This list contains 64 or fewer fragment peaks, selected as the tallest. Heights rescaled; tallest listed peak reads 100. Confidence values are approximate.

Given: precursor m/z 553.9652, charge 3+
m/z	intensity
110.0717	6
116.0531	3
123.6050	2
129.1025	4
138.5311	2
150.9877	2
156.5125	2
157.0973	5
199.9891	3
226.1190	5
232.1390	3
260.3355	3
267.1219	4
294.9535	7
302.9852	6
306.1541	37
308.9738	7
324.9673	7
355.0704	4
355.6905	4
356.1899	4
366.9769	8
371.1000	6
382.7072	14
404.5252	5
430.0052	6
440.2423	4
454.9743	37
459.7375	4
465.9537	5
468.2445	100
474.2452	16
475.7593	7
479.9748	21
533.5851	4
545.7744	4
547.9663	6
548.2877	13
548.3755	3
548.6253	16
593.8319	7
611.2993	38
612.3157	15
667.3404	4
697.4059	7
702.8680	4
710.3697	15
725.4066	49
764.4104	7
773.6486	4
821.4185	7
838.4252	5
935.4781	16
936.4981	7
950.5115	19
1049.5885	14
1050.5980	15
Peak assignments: 232.1390 y2+, 474.2452 y4+, 611.2993 y5+, 306.1541 y5++, 710.3697 y6+, 355.6905 y6++, 838.4252 y8+, 935.4781 y9+, 468.2445 y9++, 702.8680 y14++, 612.3157 b6+, 725.4066 b7+, 440.2423 b9++, 950.5115 b10+, 475.7593 b10++, 1049.5885 b11+, 593.8319 b12++, 459.7375 y9-NH3++, 697.4059 a7+, 547.9663 parent-H2O+++, 548.2877 parent-NH3+++, 226.1190 internal PGA, 356.1899 internal QGGL, 110.0717 Imm-H, 548.6253 parent-NH3+++ 13C, 1050.5980 b11+ 13C
Top hit: VRNQGGLPGAVHQNGR (prob. 0.99)
Calculated monoisotopic mass: 1658.8713 Da | Bonds covered: 9 of 15 | Protein match: Gastrin/cholecystokinin type B receptor (CCKBR, P32239) | Protein's organism: Homo sapiens | Observed mass: 1658.874 Da

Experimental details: Sample from Homo sapiens. Peptides were produced with trypsin as the protease. Acquired with HCD fragmentation.